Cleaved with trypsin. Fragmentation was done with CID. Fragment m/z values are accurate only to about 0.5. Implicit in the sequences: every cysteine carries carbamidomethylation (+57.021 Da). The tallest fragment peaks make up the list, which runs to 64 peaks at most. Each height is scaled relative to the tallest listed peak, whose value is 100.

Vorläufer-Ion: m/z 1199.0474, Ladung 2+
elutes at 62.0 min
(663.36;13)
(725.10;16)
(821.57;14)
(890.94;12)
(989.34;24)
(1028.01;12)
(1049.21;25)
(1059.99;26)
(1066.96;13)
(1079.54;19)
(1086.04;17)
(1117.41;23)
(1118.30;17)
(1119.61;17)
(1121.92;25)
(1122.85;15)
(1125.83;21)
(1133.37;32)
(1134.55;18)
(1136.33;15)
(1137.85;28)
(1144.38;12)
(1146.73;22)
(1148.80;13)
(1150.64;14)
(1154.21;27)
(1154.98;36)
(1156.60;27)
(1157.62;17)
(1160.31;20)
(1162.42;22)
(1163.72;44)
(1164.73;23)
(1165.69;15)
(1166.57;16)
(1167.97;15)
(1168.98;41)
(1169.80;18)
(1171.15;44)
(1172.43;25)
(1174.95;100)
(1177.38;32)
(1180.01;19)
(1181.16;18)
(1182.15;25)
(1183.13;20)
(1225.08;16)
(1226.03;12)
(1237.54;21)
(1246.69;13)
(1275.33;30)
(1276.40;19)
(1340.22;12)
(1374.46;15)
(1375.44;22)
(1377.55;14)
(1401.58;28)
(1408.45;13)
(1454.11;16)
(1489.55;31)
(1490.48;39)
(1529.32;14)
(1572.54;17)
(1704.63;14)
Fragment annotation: y14 at 1489.55; y8 at 989.34; y10 at 1117.41; y10 M+1 at 1118.30; y13 at 1374.46; b15 at 1408.45
Peptide candidates:
1) GEASDYATLDVTGGAYTTYASQR: 90%
Mods: none
Theoretical neutral mass: 2396.0768 Da
Error: +1.4 ppm
Intensity explained: 9%
Bond coverage: 4 of 22
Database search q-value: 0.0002
Observed mass: 2396.080 Da